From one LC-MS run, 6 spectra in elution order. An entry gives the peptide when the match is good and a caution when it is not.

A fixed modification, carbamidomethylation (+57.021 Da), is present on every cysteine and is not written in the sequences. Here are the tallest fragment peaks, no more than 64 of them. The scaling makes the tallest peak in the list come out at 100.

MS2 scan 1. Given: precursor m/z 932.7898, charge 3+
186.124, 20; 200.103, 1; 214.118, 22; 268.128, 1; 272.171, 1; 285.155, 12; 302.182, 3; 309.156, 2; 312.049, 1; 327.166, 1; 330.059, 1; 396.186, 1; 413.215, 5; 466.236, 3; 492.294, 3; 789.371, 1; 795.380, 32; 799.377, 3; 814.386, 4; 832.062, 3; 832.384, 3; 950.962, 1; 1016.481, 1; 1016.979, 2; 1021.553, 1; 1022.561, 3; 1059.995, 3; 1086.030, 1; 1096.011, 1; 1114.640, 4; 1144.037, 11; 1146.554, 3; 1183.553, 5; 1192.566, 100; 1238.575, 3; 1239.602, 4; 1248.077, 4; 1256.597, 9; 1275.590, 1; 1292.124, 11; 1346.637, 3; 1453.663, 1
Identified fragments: a2 186.12 | internal AQ 200.10 | b2 214.12 | b3-NH3 268.13 | y2 272.17 | b3 285.16 | b4-NH3 396.19 | b4 413.22 | y8++ 466.24 | y18++ 1016.48 | y18++ 13C 1016.98 | y19++ 1060.00 | y21++ 1144.04 | y10 1146.55 | y22-H2O++ 1183.55 | y22++ 1192.57 | y23-NH3++ 1248.08 | y23++ 1256.60 | y11 1275.59 | y24++ 1292.12 | y12 1346.64
Putative peptide: NVAQPPASSQGRQEAESQPCTSTLPR
ID confidence: 90%

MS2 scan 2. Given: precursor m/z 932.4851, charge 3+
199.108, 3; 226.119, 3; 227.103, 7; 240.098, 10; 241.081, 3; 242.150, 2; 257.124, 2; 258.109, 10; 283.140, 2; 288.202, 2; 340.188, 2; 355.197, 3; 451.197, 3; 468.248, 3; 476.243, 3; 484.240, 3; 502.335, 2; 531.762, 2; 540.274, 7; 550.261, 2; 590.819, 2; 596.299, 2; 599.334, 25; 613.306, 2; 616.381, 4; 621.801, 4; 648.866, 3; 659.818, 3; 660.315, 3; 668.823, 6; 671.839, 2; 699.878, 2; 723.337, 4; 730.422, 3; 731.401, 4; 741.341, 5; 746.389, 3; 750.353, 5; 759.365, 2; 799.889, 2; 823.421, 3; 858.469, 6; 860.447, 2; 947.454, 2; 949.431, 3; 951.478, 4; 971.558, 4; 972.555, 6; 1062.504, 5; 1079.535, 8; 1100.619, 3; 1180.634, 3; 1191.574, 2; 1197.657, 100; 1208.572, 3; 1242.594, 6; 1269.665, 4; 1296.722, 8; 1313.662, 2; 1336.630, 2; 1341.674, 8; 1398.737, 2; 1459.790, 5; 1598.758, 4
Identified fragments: internal PE-CO 199.11 | internal QP 226.12 | internal PE 227.10 | b2-H2O 240.10 | b2-NH3 241.08 | internal LQ 242.15 | internal QQ 257.12 | b2 258.11 | y2 288.20 | internal PEL 340.19 | internal PEK 355.20 | internal PELQ 468.25 | internal PEKE 484.24 | y4 502.34 | b9-H2O++ 531.76 | y10-NH3++ 590.82 | y10++ 599.33 | y5 616.38 | y11++ 648.87 | b11-H2O++ 659.82 | b11-NH3++ 660.32 | b11++ 668.82 | b6-H2O 723.34 | y6 730.42 | b6 741.34 | b12++ 750.35 | internal PELQQY 759.37 | b13++ 799.89 | y7 858.47 | b8-H2O 949.43 | y8 971.56 | b9-H2O 1062.50 | y10-NH3 1180.63 | y10 1197.66 | b10 1208.57 | y21++ 1269.67 | y11 1296.72 | b11 1336.63 | y12 1459.79 | b13 1598.76
Putative peptide: EQPEKEPELQQYVPQ[+0.9840]LQNNTILR
ID confidence: 80%
Other possibilities: EQPEKEPELQQYVPQLQN[+0.9840]NTILR (confidence 10%); EQPEKEPELQQYVPQLQ[+0.9840]NNTILR (confidence 5%)

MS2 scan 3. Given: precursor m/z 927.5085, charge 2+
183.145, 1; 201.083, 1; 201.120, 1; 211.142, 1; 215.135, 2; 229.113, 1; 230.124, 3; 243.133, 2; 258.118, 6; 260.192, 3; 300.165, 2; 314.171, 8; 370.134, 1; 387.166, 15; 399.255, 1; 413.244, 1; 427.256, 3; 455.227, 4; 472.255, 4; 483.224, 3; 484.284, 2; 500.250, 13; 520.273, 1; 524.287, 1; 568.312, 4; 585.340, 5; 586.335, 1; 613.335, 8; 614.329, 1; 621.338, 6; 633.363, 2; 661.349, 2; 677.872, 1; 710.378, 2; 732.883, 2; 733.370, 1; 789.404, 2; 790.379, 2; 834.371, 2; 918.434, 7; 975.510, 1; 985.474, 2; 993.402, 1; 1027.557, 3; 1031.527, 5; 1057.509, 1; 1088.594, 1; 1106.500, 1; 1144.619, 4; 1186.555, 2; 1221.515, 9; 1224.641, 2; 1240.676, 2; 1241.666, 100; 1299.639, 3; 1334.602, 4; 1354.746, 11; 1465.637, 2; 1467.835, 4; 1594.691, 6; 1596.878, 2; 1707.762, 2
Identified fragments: internal EL 243.13 | internal AEL 314.17 | b3 387.17 | internal AELL 427.26 | a4 472.26 | y4-NH3 484.28 | b4 500.25 | a5 585.34 | b5 613.34 | y10++ 621.34 | y5 661.35 | y6 789.40 | y8 1031.53 | y9 1144.62 | y10-NH3 1224.64 | y10 1241.67 | y11 1354.75 | y12 1467.84 | y13 1596.88
Putative peptide: WAELLPLLQ[+0.9840]QCQVVR
ID confidence: 75%
Other possibilities: WAELLPLLQQ[+0.9840]CQVVR (confidence 20%)

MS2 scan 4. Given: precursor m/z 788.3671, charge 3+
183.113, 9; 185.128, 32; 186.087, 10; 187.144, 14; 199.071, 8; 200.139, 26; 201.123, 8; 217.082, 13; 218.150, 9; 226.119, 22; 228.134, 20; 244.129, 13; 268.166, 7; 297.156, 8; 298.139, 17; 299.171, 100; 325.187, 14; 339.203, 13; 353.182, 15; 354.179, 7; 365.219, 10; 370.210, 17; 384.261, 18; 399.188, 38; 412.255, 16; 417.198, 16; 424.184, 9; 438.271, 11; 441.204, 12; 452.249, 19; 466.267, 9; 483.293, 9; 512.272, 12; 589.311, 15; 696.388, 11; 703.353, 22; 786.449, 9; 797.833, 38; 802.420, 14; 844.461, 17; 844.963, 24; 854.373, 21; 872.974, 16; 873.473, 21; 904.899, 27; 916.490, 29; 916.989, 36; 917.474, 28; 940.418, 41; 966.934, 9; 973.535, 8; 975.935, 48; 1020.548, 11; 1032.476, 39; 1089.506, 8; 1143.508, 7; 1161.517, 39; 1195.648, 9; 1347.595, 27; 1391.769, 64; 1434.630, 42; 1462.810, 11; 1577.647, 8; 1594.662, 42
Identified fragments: y3++ 183.11 | b2 185.13 | internal AN 186.09 | y2-H2O 200.14 | y2-NH3 201.12 | y2 218.15 | internal AAT-H2O 226.12 | internal NL 228.13 | internal AAT 244.13 | b3 299.17 | y3 365.22 | internal ANLA 370.21 | a4 384.26 | b4 412.26 | y4 452.25 | b5-NH3 466.27 | b5 483.29 | y5 589.31 | y6 703.35 | y13++ 797.83 | y7 802.42 | y14++ 854.37 | y15++ 904.90 | y16++ 940.42 | y17-H2O++ 966.93 | y17++ 975.94 | y9 1032.48 | y19++ 1089.51 | y10-H2O 1143.51 | y10 1161.52 | y11 1347.60 | y12 1434.63 | y13-NH3 1577.65 | y13 1594.66
Putative peptide: LANLAATICSWEDDVNHSFAK via the M+1 peak
ID confidence: 90%

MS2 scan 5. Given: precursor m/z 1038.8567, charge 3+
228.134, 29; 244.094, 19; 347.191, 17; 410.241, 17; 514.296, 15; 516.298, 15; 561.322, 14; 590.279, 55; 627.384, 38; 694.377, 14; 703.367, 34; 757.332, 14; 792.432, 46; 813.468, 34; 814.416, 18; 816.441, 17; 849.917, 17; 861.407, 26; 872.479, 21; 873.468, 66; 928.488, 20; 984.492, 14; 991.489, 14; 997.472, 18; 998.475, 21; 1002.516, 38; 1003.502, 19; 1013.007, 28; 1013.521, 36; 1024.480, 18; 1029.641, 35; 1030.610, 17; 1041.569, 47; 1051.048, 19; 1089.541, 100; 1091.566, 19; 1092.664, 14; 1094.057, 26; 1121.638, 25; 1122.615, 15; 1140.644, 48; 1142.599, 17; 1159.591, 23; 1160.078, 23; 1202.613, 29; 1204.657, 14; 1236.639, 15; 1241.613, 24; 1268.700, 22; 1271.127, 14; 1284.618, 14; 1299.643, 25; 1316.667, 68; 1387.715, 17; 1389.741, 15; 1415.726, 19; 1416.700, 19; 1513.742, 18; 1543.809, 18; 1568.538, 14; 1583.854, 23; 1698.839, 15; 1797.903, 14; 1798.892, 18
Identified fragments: internal VQ 228.13 | internal QD 244.09 | y3 347.19 | b5 514.30 | y5 590.28 | b6 627.38 | y6 703.37 | b7 813.47 | b14++ 814.42 | y7 816.44 | b15++ 849.92 | y8 873.47 | b8 928.49 | y9-H2O 984.49 | y9 1002.52 | b18++ 1013.01 | b9 1041.57 | y10 1089.54 | b10-H2O 1122.62 | b10 1140.64 | y11 1202.61 | b11 1268.70 | y12-NH3 1299.64 | y12 1316.67 | y13 1415.73 | b15 1698.84 | b16 1797.90 | b16 13C 1798.89
Putative peptide: KGNTLLWDIVQDEDAVNLSEGLINEAEK via the M+1 peak
ID confidence: 90%

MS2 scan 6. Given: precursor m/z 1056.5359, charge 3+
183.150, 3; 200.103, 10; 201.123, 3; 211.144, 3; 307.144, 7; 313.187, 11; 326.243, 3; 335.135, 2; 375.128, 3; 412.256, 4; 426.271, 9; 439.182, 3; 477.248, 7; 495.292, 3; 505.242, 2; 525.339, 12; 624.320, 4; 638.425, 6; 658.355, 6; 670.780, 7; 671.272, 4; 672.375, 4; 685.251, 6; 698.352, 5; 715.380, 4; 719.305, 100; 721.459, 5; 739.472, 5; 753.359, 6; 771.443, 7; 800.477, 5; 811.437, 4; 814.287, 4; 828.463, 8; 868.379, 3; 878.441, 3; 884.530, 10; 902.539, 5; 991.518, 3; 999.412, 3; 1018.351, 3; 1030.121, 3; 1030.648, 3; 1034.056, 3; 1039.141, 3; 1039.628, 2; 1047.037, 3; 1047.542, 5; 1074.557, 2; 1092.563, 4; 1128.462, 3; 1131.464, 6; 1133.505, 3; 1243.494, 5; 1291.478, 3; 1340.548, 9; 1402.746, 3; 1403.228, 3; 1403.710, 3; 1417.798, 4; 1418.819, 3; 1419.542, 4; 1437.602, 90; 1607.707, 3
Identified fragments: internal PL-CO 183.15 | b2 200.10 | internal PL 211.14 | y2 307.14 | b3 313.19 | internal ILV 326.24 | internal GNY 335.14 | b4 426.27 | internal PPDE 439.18 | y4 477.25 | internal PLIGN 495.29 | b5 525.34 | y5 624.32 | b6 638.43 | internal PLIGNY 658.36 | y11++ 670.78 | internal PPDEMD 685.25 | y12++ 719.31 | b7-H2O 721.46 | b7 739.47 | y6 753.36 | y7 868.38 | b8-H2O 884.53 | b8 902.54 | y9 1128.46 | y10 1243.49 | y11 1340.55 | y12 1437.60 | y14 1607.71
Putative peptide: AQILVLTYPLIGNYGIPPDEMDEFGLCK via the M+1 peak
ID confidence: 75%
Other possibilities: AQILVLTYPLIGN[+0.9840]YGIPPDEMDEFGLCK (confidence 15%)

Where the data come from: Organism(s): Homo sapiens. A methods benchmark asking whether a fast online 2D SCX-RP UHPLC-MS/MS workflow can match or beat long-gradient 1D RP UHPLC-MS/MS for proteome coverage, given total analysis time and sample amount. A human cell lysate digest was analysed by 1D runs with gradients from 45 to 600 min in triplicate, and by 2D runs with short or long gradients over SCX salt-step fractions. The protein sample was treated with trypsin for digestion. Dissociation method: HCD.